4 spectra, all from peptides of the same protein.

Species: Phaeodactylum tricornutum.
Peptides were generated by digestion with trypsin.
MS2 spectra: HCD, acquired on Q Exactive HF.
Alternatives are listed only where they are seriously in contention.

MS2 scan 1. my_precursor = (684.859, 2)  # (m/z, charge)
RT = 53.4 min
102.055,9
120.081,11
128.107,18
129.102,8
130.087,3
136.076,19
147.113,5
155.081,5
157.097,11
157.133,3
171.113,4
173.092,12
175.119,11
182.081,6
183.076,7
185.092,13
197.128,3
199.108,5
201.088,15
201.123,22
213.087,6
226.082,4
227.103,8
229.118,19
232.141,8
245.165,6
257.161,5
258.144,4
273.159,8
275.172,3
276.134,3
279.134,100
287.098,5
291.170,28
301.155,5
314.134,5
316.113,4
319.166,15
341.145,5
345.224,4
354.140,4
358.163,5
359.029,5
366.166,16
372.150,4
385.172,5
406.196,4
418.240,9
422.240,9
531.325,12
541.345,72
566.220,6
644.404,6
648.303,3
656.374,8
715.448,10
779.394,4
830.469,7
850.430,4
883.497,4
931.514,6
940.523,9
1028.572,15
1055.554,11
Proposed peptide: EAIDGNLDPVIGR
Posterior probability: 99%
Fragment matches: {"a1+": 102.055, "a2+": 173.092, "y1+": 175.119, "b2-H2O+": 183.076, "b2+": 201.088, "y2+": 232.141, "int DGN": 287.098, "y3+": 345.224, "y5+": 541.345, "y6+": 656.374, "y8+": 883.497, "y9+": 940.523, "y10+": 1055.554}
Looks chimeric with: VEEYADEIFQK, 2+, precursor 685.83. Ions: y1+ 147.113, b2+ 229.118, y2+ 275.172, b3+ 358.163, y3+ 422.240, y6+ 779.394, y7+ 850.430

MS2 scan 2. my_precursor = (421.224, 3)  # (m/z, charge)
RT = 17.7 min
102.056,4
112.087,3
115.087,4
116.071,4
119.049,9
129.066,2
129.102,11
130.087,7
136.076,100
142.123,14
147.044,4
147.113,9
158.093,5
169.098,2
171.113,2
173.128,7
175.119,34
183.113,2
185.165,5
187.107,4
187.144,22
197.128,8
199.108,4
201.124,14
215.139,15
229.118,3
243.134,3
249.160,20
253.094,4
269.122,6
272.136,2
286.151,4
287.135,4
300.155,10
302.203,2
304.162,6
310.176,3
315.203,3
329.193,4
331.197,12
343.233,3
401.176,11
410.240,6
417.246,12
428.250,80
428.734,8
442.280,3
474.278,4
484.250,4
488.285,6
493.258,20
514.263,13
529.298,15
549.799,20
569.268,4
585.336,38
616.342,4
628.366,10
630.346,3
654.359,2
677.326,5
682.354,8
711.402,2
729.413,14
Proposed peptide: YIERDPALER
Posterior probability: 99%
Fragment matches: {"imm. E": 102.056, "imm. R-NH3": 112.087, "imm. Y": 136.076, "y1-NH3+": 158.093, "int PA": 169.098, "y1+": 175.119, "int IE-CO": 215.139, "int IE": 243.134, "a2+": 249.160, "int RD": 272.136, "y2-H2O+": 286.151, "y2-NH3+": 287.135, "y2+": 304.162, "int ERD": 401.176, "y3+": 417.246, "y7++": 428.734, "y8-H2O++": 484.250, "y4+": 488.285, "y8++": 493.258, "int IERD": 514.263, "y9++": 549.799, "y5+": 585.336, "b5+": 677.326, "y6-H2O+": 682.354}

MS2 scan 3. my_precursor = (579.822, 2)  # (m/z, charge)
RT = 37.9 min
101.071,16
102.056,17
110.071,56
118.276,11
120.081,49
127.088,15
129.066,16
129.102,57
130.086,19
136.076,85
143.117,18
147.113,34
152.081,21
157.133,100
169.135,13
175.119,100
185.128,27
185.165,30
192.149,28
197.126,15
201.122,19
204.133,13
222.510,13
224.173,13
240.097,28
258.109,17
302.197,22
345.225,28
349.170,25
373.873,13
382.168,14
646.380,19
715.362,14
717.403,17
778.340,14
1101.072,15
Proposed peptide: ALEQAAILSDK
Posterior probability: 99%
Fragment matches: {"imm. Q": 101.071, "imm. E": 102.056, "y1-H2O+": 129.102, "y1-NH3+": 130.086, "y1+": 147.113, "a2+": 157.133, "b2+": 185.128, "y3+": 349.170, "y6+": 646.380, "y7+": 717.403}

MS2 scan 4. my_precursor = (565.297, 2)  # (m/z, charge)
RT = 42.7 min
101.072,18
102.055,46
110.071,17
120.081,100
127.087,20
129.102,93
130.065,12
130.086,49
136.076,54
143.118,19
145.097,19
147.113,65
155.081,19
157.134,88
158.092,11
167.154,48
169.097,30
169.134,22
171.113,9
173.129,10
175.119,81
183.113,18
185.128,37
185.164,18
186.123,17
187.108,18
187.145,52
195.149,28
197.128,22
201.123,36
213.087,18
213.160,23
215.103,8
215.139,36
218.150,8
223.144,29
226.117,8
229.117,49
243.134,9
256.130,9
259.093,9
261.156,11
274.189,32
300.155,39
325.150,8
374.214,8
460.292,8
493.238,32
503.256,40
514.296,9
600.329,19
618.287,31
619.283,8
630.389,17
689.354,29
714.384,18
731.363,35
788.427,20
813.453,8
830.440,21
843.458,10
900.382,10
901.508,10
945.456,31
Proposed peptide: AIDVLDEAGAR
Posterior probability: 99%
Fragment matches: {"imm. E": 102.055, "a2+": 157.134, "y1-NH3+": 158.092, "y1+": 175.119, "b2+": 185.128, "b3+": 300.155, "y4+": 374.214, "y5+": 503.256, "y6+": 618.287, "y7+": 731.363, "y8+": 830.440, "y9+": 945.456}

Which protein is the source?
ATP-dependent clp protease ATP-binding subunit (clpC, A0A6B9XNB8).

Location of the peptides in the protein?
EAIDGNLDPVIGR (183-195), YIERDPALER (333-342), ALEQAAILSDK (380-390), AIDVLDEAGAR (401-411).

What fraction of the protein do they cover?
The peptides cover 45 of the 926 residues, i.e. 5%.